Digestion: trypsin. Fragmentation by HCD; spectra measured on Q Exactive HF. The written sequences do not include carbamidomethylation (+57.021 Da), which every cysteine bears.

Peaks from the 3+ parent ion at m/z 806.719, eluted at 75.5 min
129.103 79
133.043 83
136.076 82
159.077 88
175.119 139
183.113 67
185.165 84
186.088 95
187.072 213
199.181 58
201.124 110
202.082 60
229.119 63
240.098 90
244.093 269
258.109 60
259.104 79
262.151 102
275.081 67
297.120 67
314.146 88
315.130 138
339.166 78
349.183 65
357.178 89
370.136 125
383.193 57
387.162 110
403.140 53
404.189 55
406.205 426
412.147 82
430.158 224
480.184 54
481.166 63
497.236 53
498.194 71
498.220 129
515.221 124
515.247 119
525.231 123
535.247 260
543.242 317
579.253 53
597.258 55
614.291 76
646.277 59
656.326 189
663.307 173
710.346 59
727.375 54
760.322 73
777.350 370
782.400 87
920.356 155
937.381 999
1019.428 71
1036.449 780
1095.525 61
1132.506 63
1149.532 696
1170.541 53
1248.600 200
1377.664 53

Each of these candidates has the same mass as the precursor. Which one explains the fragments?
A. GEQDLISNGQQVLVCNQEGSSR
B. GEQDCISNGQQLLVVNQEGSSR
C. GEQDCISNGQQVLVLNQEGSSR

Choose A, GEQDLISNGQQVLVCNQEGSSR. b and y ions that find a matching peak: 17 for A, 10 for B and 10 for C.

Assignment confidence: 99%
Interpreted peaks: 133.043 (imm C(cam)), 159.077 (a2), 175.119 (y1), 183.113 (int. IS-H2O), 186.088 (int. GQ), 187.072 (b2), 201.124 (int. IS), 202.082 (int. SN), 229.119 (int. DL), 240.098 (int. EQ-H2O), 244.093 (int. QD), 258.109 (int. EQ), 259.104 (int. SNG), 262.151 (y2), 275.081 (int. CN), 297.120 (b3-H2O), 314.146 (int. GQQ), 315.130 (b3), 349.183 (y3), 357.178 (int. QDL), 387.162 (int. SNGQ), 403.140 (int. CNQ), 406.205 (y4), 412.147 (b4-H2O), 430.158 (b4), 515.247 (a5), 525.231 (b5-H2O), 535.247 (y5), 543.242 (b5), 646.277 (y6-NH3), 656.326 (b6), 663.307 (y6), 760.322 (y7-NH3), 777.350 (y7), 920.356 (y8-NH3), 937.381 (y8), 1019.428 (y9-NH3), 1036.449 (y9), 1132.506 (y10-NH3), 1149.532 (y10), 1170.541 (b11), 1248.600 (y11)